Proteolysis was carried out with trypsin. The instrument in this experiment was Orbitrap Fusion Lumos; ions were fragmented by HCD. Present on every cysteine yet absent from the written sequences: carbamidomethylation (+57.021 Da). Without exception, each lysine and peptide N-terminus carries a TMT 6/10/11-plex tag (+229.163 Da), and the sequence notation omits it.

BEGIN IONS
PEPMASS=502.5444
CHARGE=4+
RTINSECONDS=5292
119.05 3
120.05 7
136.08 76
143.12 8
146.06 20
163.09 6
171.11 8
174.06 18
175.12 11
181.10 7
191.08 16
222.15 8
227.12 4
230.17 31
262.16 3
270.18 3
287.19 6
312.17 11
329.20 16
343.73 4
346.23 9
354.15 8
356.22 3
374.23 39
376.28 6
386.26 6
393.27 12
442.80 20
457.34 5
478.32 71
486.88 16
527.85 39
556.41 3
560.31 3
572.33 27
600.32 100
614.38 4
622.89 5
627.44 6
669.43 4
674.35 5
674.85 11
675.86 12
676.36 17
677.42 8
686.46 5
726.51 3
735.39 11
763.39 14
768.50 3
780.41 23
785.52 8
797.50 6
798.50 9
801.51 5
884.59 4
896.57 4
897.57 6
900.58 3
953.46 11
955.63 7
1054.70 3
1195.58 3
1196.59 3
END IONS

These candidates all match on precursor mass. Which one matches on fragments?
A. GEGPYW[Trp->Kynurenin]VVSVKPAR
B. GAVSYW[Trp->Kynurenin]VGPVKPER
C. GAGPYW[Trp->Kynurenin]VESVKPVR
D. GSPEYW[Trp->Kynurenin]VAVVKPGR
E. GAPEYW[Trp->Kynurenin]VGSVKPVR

It's D: GSPEYW[Trp->Kynurenin]VAVVKPGR. The b and y ions that match come to 2 for A, 2 for B, 2 for C, 18 for D and 2 for E.

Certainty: 0.90
Annotation: 136.08: immonium Y, 143.12: internal-VA-CO, 171.11: internal-VA, 175.12: y1, 230.17: tag ion, 270.18: internal-VAV, 287.19: b1, 312.17: y3-NH3, 329.20: y3, 343.73: y4++, 346.23: a2, 354.15: internal-YW[Trp->Kynurenin], 356.22: b2-H2O, 374.23: b2, 393.27: y5++, 442.80: y6++, 457.34: internal-VK, 478.32: y7++, 527.85: y8++, 556.41: internal-VVK, 572.33: a4, 600.32: b4, 614.38: y9-NH3++, 622.89: y9++, 627.44: internal-AVVK, 669.43: y4-NH3, 686.46: y4, 735.39: a5, 763.39: b5, 768.50: y5-NH3, 785.52: y5, 884.59: y6, 953.46: b6, 955.63: y7, 1054.70: y8